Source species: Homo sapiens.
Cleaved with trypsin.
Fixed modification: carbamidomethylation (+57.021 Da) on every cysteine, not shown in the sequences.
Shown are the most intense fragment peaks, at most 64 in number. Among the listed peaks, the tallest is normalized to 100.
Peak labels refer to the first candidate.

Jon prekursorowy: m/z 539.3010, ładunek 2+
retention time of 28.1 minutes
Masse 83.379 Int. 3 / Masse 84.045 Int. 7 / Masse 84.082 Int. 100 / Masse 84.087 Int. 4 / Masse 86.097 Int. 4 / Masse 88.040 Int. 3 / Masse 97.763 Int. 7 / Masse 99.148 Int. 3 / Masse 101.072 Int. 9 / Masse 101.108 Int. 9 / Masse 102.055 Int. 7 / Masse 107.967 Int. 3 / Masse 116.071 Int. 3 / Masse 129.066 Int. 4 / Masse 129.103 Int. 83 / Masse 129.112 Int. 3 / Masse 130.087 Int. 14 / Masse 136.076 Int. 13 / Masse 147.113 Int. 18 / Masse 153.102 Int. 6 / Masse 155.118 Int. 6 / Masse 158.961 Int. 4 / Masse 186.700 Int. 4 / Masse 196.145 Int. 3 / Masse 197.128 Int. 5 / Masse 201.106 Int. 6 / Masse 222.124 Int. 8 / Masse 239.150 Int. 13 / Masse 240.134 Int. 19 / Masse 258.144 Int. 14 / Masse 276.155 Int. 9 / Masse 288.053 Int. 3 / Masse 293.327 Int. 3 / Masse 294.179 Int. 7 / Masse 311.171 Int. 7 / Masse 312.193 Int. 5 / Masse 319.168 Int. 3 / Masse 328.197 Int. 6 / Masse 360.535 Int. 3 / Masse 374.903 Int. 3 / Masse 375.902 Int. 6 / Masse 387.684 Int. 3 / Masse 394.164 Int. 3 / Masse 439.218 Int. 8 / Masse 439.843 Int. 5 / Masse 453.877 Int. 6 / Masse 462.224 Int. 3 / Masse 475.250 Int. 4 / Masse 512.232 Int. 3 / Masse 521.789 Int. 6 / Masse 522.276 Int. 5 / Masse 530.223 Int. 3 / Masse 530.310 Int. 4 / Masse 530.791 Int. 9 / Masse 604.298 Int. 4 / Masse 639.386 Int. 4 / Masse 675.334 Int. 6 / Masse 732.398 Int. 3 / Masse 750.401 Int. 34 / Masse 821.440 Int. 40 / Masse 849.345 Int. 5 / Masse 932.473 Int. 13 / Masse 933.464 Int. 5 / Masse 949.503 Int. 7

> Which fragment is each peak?
84.05: Imm-E-H2O
84.08: Imm-K-NH3
86.10: Imm-L/I
101.07: Imm-Q
101.11: a1
102.06: Imm-E
129.10: y1-H2O
130.09: y1-NH3
136.08: Imm-Y
147.11: y1
239.15: b2-H2O
240.13: b2-NH3
258.14: y2-H2O
276.16: y2
294.18: internal PLT-H2O
311.17: b3-NH3
312.19: internal PLT
328.20: b3
394.16: internal TYE
439.22: y3
475.25: y8^2
530.79: parent-NH3^2
604.30: internal PLTYE
639.39: b6
732.40: y6-H2O
750.40: y6
821.44: y7
932.47: y8-NH3
949.50: y8

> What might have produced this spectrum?
KQAPLTYEK (99%)

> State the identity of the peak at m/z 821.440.
m/z 821.440 is identified as y7, representing the last 7 residues (APLTYEK), charge 1+.

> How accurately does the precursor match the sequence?
From the calculated m/z, 539.3006, an error of +0.8 ppm follows.

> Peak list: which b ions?
b3 and b6.